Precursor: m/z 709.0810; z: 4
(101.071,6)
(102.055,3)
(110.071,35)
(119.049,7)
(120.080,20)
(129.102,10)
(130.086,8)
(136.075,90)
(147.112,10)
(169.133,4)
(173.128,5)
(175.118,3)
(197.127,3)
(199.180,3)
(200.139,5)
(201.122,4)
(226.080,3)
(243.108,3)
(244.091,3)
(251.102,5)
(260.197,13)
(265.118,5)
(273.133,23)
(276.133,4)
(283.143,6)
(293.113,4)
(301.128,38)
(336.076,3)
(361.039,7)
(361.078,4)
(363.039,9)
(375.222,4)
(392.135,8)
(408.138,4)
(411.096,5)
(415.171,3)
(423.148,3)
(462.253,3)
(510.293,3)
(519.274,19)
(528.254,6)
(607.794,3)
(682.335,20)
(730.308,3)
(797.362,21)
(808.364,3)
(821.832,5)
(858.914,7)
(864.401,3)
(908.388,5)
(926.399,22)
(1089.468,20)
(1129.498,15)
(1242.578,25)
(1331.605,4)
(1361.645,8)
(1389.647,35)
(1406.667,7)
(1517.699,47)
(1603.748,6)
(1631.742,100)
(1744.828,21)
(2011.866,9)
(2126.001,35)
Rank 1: HYGGLSDQDRIFQNLYEN(deam)YGSDLK
Reliability: confident
Modifications: deamidation on N18
Elemental formula: C125H181N33O43
Monoisotopic mass: 2832.2991 Da
Bonds covered: 18 of 23
Protein match: NADH dehydrogenase [ubiquinone] flavoprotein 1, mitochondrial (DASC09_044290, A0AAV5QQS4)
Annotation:
imm Q 101.071
imm E 102.055
imm H 110.071
imm F 120.080
y1-H2O 129.102
y1-NH3 130.086
imm Y 136.075
y1 147.112
LS-CO internal 173.128
LS internal 201.122
QN internal 243.108
DQ internal 244.091
y2 260.197
YE-CO internal 265.118
a2 273.133
FQ internal 276.133
YE internal 293.113
b2 301.128
y3 375.222
YEN(deam) internal 408.138
b4 415.171
N(deam)YGS internal 423.148
y4 462.253
y5 519.274
b5 528.254
y6 682.335
b7 730.308
y7 797.362
b15-NH3^2 864.401
y8-H2O 908.388
y8 926.399
y9 1089.468
b10 1129.498
b11 1242.578
a12 1361.645
b12 1389.647
b13 1517.699
a14 1603.748
b14 1631.742
b15 1744.828

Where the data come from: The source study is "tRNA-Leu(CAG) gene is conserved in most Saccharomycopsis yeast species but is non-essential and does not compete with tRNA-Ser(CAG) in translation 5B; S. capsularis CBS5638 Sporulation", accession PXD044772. Material from Saccharomycopsis capsularis was analysed. The sample: strain: CBS5638; material: cells; treatment: sporulation; time: 24 days; medium: YM agar. Proteolysis was carried out with trypsin. Mass spectrometer used: Q Exactive. The software merged each recognised isotope cluster into one peak at charge 1.